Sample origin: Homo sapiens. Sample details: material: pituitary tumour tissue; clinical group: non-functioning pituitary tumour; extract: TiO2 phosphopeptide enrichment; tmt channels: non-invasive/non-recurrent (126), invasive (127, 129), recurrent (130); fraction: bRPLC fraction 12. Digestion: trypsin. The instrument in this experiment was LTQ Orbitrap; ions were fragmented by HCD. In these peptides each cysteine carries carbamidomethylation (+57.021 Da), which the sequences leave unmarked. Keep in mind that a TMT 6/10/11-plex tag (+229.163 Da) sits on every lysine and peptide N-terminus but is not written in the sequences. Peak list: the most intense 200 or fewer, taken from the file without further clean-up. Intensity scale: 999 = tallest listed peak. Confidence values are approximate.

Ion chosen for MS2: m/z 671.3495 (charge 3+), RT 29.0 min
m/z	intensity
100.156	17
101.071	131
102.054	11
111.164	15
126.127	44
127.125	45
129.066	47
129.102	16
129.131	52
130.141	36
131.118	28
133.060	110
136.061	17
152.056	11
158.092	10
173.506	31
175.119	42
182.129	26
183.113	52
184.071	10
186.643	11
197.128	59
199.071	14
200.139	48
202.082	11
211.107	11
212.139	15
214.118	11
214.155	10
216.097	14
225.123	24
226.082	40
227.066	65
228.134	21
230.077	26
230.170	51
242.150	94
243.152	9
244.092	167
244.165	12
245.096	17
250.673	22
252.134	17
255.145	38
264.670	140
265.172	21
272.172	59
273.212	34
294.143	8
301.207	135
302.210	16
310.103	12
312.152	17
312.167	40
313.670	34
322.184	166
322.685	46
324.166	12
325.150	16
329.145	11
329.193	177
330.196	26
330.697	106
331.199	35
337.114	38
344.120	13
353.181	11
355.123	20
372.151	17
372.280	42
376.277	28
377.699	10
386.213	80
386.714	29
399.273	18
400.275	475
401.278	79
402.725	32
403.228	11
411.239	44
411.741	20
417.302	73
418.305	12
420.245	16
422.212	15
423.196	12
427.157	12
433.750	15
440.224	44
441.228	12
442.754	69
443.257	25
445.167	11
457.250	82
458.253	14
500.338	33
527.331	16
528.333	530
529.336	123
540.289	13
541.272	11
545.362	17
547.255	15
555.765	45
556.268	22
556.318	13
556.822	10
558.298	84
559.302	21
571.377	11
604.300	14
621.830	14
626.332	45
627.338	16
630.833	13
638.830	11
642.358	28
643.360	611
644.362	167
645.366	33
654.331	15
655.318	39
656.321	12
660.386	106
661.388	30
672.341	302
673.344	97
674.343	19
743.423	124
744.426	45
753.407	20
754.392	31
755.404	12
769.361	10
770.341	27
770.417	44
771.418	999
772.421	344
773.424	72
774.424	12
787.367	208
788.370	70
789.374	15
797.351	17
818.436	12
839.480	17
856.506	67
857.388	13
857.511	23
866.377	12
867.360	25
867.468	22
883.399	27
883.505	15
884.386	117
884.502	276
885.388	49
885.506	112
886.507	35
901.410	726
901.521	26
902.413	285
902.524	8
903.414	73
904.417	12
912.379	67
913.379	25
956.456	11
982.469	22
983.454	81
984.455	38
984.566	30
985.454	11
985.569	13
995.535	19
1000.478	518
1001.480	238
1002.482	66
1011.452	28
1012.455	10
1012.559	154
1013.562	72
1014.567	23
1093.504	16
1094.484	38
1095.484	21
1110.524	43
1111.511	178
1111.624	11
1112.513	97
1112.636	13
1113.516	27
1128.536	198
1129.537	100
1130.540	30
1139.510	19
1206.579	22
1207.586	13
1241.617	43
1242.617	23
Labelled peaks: 175.119 y1 | 272.172 y2 | 329.193 y3 | 457.250 y4 | 558.298 y5 | 787.367 y7 | 901.410 y8 | 1000.478 y9 | 1128.536 y10 | 1241.617 y11 | 301.207 b1 | 400.275 b2 | 528.333 b3 | 643.360 b4 | 771.418 b5 | 884.502 b6 | 1012.559 b7 | 1111.624 b8 | 158.092 y1-17 | 255.145 y2-17 | 312.167 y3-17 | 440.224 y4-17 | 540.289 y5-18 | 541.272 y5-17 | 654.331 y6-18 | 655.318 y6-17 | 769.361 y7-18 | 770.341 y7-17 | 883.399 y8-18 | 884.386 y8-17 | 982.469 y9-18 | 983.454 y9-17 | 1110.524 y10-18 | 1111.511 y10-17 | 555.765 y10-18^2 | 626.332 b4-17 | 753.407 b5-18 | 754.392 b5-17 | 867.468 b6-17 | 995.535 b7-17 | 273.212 a1 | 372.280 a2 | 500.338 a3 | 743.423 a5 | 856.506 a6 | 984.566 a7 | 200.139 internal-VQ-28 | 202.082 internal-ND-28 | 214.118 internal-VN | 214.155 internal-QL-28 | 216.097 internal-NT | 228.134 internal-VQ | 230.077 internal-ND | 242.150 internal-QL | 244.092 internal-QD | 329.145 internal-VND | 344.120 internal-NDN | 372.151 internal-QDQ | 445.167 internal-NDNT | 101.071 imm Q | 230.170 intact tag | 126.127 reporter ion | 127.125 reporter ion | 129.131 reporter ion | 130.141 reporter ion | 243.152 internal-QL+i | 245.096 internal-QD+i | 302.210 b1+i | 330.196 y3+i | 401.278 b2+i | 441.228 y4-17+i | 458.253 y4+i | 529.336 b3+i | 556.268 y10-18^2+i | 559.302 y5+i | 627.338 b4-17+i | 644.362 b4+i | 645.366 b4+2i | 656.321 y6-17+i | 744.426 a5+i | 772.421 b5+i | 773.424 b5+2i | 774.424 b5+3i | 788.370 y7+i | 789.374 y7+2i | 857.511 a6+i | 885.388 y8-17+i | 885.506 b6+i | 886.507 b6+2i | 902.413 y8+i | 903.414 y8+2i | 904.417 y8+3i | 984.455 y9-17+i | 985.454 y9-17+2i | 985.569 a7+i | 1001.480 y9+i | 1002.482 y9+2i | 1013.562 b7+i | 1014.567 b7+2i | 1112.513 y10-17+i | 1112.636 b8+i | 1113.516 y10-17+2i | 1129.537 y10+i | 1130.540 y10+2i | 1242.617 y11+i
Plausible peptides: {"AVQDQLQVNDNTQGPR": "confident, 99%"}
PTMs: only the fixed ones; Elemental formula: C80[13C]4H139N26[15N]O30; Theoretical neutral mass: 2011.0286 Da; Precursor mass error: -0.9 ppm; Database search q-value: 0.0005; Protein match: Nesprin-3 (SYNE3, Q6ZMZ3); Residues: 22-37; Species: Homo sapiens; Observed mass: 2011.027 Da; Order taken from the database: D10-N11